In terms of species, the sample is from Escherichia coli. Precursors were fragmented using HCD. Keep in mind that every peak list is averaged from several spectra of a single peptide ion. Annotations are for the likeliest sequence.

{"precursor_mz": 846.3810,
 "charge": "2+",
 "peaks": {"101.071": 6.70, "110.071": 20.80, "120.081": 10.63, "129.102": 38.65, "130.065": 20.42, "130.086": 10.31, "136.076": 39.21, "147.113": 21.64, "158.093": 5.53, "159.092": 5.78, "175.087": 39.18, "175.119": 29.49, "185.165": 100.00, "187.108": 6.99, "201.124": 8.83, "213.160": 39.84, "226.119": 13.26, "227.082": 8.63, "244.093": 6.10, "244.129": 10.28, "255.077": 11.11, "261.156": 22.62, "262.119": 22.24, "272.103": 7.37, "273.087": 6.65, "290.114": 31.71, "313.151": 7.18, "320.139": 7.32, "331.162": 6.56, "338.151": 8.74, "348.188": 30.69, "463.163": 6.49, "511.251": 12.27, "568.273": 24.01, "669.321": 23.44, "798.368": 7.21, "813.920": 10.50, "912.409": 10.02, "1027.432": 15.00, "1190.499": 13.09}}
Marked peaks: 147.11 y1, 261.16 y2, 348.19 y3, 511.25 y4, 568.27 y5, 669.32 y6, 798.37 y7, 912.41 y8, 1027.43 y9, 1190.50 y10, 213.16 b2, 129.10 y1-18, 130.09 y1-17, 244.13 y2-17, 331.16 y3-17, 185.17 a2, 244.09 internal NE, 262.12 internal S(ox)W-28, 272.10 internal S(ox)W-18, 290.11 internal S(ox)W, 136.08 imm Y, 159.09 imm W
Candidate: LVS(ox)WYDNETGYSNK (0.99)
Monoisotopic mass: 1690.7475 Da
Protein match: Glyceraldehyde-3-phosphate dehydrogenase A (gapA, P0A9B2)
Protein positions: 308-321
Protein's organism: Escherichia coli
Order not shown by the fragments: L1-V2, S3-W4